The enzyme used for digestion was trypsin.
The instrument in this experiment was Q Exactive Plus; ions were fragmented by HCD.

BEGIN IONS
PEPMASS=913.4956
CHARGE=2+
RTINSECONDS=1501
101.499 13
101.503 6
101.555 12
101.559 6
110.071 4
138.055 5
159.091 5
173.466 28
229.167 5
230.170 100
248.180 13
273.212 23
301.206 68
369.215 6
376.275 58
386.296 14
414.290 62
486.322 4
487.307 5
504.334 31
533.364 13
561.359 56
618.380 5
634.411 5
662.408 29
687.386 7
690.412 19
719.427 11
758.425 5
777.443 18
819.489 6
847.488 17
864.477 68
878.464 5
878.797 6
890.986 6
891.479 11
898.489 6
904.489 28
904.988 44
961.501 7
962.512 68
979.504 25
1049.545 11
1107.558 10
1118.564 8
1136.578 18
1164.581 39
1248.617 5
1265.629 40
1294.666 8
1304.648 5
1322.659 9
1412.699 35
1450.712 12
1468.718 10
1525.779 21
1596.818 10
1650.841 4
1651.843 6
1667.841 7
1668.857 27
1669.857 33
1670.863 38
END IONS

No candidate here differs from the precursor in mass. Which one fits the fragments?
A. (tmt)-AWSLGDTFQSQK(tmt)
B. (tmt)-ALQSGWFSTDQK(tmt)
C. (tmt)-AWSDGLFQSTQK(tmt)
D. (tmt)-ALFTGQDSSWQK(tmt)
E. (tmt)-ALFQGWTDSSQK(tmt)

The peptide is (tmt)-ALFTGQDSSWQK(tmt) (D). Looking at matched b and y ions, we get 8 for A, 8 for B, 6 for C, 22 for D and 10 for E.

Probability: 0.99
Annotation: 376.275: y1 +K(tmt), 504.334: y2 +Q, 690.412: y3 +W, 777.443: y4 +S, 864.477: y5 +S, 979.504: y6 +D, 1107.558: y7 +Q, 1164.581: y8 +G, 1265.629: y9 +T, 1412.699: y10 +F, 1525.779: y11 +L, 301.206: b1 +(tmt)-A, 414.290: b2 +L, 561.359: b3 +F, 662.408: b4 +T, 719.427: b5 +G, 847.488: b6 +Q, 962.512: b7 +D, 1049.545: b8 +S, 1136.578: b9 +S, 1322.659: b10 +W, 1450.712: b11 +Q, 486.322: y2-18, 487.307: y2-17, 961.501: y6-18, 1118.564: b9-18, 1304.648: b10-18, 273.212: a1, 386.296: a2, 533.364: a3, 634.411: a4, 819.489: a6, 1294.666: a10, 904.489: p-18^2+, 904.988: p-17^2+, 159.091: immonium W, 230.170: tag ion